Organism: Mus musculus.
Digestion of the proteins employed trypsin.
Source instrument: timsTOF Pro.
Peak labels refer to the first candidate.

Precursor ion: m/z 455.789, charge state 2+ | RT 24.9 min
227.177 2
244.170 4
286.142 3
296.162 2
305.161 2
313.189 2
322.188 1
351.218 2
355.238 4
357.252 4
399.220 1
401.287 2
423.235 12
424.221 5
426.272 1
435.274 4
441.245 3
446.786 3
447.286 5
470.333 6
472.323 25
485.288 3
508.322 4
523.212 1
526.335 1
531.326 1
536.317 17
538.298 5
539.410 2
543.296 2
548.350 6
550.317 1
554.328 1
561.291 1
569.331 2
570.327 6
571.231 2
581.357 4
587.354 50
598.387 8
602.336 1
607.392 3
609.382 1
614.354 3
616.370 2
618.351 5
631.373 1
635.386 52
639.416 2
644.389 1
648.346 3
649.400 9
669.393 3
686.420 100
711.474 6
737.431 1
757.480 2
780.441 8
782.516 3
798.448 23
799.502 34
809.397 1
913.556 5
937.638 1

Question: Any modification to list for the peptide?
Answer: No.

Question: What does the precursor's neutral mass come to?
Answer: 909.563 Da, obtained as 2 × (m/z − 1.00728).

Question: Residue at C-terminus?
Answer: That is lysine (K).

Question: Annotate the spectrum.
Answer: 244.170 is y2, 296.162 is b3-NH3, 313.189 is b3, 357.252 is y3, 423.235 is b4-H2O, 424.221 is b4-NH3, 441.245 is b4, 446.786 is precursor-H2O++, 470.333 is y4, 526.335 is a5, 536.317 is b5-H2O, 554.328 is b5, 581.357 is y5-NH3, 598.387 is y5, 649.400 is b6-H2O, 711.474 is y6, 782.516 is y7

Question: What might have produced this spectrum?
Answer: QAIQLLPK
How sure: 0.99
Other candidates: none close

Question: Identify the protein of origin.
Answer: Ankyrin repeat and sterile alpha motif domain-containing protein 1B (Anks1b, Q8BIZ1), residues 867 to 874.

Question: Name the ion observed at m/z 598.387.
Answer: The peak at m/z 598.387 comes from y5, that is, the last 5 residues (QLLPK), charge 1+.

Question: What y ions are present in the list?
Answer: y2, y3, y4, y5, y6 and y7.